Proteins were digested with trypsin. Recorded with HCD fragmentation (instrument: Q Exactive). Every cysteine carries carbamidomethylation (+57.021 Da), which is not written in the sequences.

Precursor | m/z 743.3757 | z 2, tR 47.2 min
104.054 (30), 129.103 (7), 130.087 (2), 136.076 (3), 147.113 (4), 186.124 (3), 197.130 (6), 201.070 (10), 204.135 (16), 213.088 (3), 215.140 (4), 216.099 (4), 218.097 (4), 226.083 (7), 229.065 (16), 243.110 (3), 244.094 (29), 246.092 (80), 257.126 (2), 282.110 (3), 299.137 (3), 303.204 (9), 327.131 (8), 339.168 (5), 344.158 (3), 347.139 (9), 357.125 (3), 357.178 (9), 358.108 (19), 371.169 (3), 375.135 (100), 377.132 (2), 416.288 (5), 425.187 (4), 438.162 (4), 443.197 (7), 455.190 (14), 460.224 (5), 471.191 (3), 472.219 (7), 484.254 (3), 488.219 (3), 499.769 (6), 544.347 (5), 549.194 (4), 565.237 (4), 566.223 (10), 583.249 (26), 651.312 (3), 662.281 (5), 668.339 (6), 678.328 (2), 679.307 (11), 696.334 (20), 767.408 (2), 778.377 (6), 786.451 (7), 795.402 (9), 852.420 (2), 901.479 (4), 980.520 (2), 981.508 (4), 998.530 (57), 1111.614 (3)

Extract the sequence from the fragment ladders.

The 2+ precursor ion, m/z 743.3757, has neutral mass 1484.737 Da.

Start at 19.018 (water plus a proton) and follow the y series from the C-terminus:
y1 147.113: +128.095 = K
y2 204.135: +57.022 = G
y3 303.204: +99.069 = V
y4 416.288: +113.084 = L/I
y5 544.347: +128.059 = Q
y7 786.451: +242.104 = tentatively N + Q, order unknown
y8 901.479: +115.028 = D
y9 998.530: +97.051 = P
y10 1111.614: +113.084 = L/I
The gap from the last y ion to the whole peptide (MH+) is 374.13, which corresponds to unidentified residues

b ladder, read from the N-terminal end, beginning with a proton (1.007):
b2 246.092: +245.085 = tentatively M + N, order unknown
b3 375.135: +129.043 = E
b4 488.219: +113.084 = L/I

From these steps alone: [gap 245.085]ELPD[gap 242.104]QLVGK. Read L as L or I.

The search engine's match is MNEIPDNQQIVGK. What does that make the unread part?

245.085 = MN (calculated 245.083)
242.104 = NQ (calculated 242.102)
Whole peptide: calculated 1484.729 Da, measured 1484.737.

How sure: confident
Fragment matches:
  104.054 Imm-M
  129.103 y1-H2O
  130.087 y1-NH3
  147.113 y1
  186.124 y2-H2O
  204.135 y2
  213.088 internal PD
  216.099 internal NE-CO
  218.097 a2
  226.083 internal NE-H2O
  229.065 b2-NH3
  243.110 internal NQ
  244.094 internal NE
  246.092 b2
  257.126 internal QQ
  303.204 y3
  327.131 internal PDN
  339.168 internal NEI-H2O
  347.139 a3
  357.125 b3-H2O
  357.178 internal NEI
  358.108 b3-NH3
  371.169 internal NQQ
  375.135 b3
  416.288 y4
  455.190 internal PDNQ
  460.224 a4
  471.191 b4-NH3
  484.254 internal NQQI
  488.219 b4
  499.769 y9 2+
  544.347 y5
  583.249 internal PDNQQ
  696.334 internal PDNQQI
  786.451 y7
  901.479 y8
  980.520 y9-H2O
  981.508 y9-NH3
  998.530 y9
  1111.614 y10